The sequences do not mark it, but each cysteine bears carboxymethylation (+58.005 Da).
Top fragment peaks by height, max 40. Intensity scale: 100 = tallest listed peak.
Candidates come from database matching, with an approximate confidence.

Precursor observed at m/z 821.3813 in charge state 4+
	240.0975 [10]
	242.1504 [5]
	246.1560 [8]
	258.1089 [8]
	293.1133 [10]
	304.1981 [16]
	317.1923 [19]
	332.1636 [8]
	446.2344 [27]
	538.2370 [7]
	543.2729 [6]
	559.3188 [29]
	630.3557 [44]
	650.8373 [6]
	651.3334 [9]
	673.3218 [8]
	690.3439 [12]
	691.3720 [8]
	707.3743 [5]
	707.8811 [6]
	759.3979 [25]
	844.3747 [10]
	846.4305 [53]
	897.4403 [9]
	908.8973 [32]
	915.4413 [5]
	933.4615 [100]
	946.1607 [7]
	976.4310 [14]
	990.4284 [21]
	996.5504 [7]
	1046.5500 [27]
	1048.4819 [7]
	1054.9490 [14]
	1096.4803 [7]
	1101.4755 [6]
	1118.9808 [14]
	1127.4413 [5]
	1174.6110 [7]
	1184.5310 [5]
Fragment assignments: y9 at 933.46 | y8 at 846.43 | y6 at 630.36 | b16^2 at 908.90 | y5 at 559.32 | y10 at 1046.55 | y4 at 446.23 | y7 at 759.40 | b17^2 at 990.43 | y3 at 317.19 | b19^2 at 1118.98 | b18^2 at 1054.95 | b6 at 690.34 | internal EY at 293.11 | b15^2 at 844.37 | internal EQ-H2O at 240.10 | y2 at 246.16 | b6-NH3 at 673.32 | internal EQ at 258.11 | y11 at 1174.61 | b5 at 543.27 | internal QL at 242.15
Sequence: AKVDEFPLCGHMVSDEYEQLSSEALEAAR
Confidence: 99%
PTMs: only the fixed ones | Elemental formula: C140H216N36O51S2 | Theoretical neutral mass: 3281.4857 Da | Precursor mass error: +3.2 ppm | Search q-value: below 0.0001

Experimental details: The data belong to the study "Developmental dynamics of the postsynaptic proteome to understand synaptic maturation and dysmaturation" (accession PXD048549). Organisms in this study: Callithrix jacchus and Mus musculus. The sample: health: normal; time: adult; extract: postsynaptic density fraction. Proteolytic enzyme: trypsin. Measured on Q Exactive HF-X (HCD).